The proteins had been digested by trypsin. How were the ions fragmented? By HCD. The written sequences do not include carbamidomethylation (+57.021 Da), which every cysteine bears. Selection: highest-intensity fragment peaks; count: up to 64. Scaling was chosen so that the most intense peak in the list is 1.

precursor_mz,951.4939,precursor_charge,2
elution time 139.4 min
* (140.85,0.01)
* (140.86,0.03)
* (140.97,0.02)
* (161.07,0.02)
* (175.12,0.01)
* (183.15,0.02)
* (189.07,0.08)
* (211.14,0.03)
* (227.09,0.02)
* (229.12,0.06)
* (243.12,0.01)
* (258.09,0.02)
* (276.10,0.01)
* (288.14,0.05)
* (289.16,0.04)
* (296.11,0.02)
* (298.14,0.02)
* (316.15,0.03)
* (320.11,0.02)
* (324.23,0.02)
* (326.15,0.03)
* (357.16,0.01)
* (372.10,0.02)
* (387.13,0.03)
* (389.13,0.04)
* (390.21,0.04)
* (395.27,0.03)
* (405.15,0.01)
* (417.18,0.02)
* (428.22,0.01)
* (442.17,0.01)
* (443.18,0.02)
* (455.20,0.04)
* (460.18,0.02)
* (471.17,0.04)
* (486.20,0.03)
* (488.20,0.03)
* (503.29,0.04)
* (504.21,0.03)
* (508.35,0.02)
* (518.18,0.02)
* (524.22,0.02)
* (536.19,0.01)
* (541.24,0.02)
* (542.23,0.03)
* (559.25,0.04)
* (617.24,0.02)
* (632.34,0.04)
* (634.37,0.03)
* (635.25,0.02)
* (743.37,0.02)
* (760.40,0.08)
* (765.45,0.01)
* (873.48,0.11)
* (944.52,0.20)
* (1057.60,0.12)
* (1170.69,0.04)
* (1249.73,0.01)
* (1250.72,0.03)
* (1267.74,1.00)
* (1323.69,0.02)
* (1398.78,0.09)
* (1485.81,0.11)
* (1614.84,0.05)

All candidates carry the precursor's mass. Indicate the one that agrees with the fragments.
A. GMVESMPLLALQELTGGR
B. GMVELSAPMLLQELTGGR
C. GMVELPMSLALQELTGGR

Result: A, GMVESMPLLALQELTGGR.

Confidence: almost certain
Interpreted peaks:
161.07,a2
175.12,y1
183.15,int. PL-CO
189.07,b2
211.14,int. PL
229.12,int. VE
288.14,b3
289.16,y3
298.14,int. VES-H2O
316.15,int. VES
324.23,int. PLL
390.21,y4
395.27,int. PLLA
417.18,b4
486.20,b5-H2O
503.29,y5
504.21,b5
508.35,int. PLLAL
617.24,b6-H2O
632.34,y6
634.37,y12²⁺
635.25,b6
743.37,y7-NH3
760.40,y7
873.48,y8
944.52,y9
1057.60,y10
1170.69,y11
1249.73,y12-H2O
1250.72,y12-NH3
1267.74,y12
1398.78,y13
1485.81,y14
1614.84,y15